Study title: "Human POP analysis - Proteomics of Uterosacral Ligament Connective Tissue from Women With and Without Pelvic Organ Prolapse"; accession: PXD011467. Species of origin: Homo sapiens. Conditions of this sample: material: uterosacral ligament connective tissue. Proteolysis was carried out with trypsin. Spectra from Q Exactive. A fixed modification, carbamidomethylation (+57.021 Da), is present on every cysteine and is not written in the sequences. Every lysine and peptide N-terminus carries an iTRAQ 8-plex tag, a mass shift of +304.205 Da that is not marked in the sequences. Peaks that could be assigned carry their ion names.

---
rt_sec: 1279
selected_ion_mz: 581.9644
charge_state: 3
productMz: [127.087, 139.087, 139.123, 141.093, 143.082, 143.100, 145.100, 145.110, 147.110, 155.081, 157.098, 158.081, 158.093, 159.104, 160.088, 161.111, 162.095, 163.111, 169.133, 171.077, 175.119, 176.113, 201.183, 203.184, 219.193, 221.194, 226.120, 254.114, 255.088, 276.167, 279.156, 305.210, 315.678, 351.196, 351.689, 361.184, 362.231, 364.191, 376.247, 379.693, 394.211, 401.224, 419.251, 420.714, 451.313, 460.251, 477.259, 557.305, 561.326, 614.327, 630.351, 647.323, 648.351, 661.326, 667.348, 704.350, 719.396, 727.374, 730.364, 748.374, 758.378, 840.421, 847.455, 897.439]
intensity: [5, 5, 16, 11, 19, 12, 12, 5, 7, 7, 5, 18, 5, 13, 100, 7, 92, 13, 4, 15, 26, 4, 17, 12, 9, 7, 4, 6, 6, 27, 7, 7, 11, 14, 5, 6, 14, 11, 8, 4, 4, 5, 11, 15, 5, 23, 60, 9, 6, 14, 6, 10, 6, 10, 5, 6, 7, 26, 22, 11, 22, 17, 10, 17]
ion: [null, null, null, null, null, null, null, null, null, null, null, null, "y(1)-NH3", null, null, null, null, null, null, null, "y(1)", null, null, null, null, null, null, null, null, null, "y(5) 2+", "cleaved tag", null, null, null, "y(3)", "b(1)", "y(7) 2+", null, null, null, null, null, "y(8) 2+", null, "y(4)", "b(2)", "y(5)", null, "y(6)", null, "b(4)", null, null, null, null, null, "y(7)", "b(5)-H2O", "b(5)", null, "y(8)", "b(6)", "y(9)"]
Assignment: GDP(ox)GTVGP(ox)P(ox)GPVGER
Chance of being right: 75%
Not ruled out: none close
Precursor neutral mass: 1742.871 Da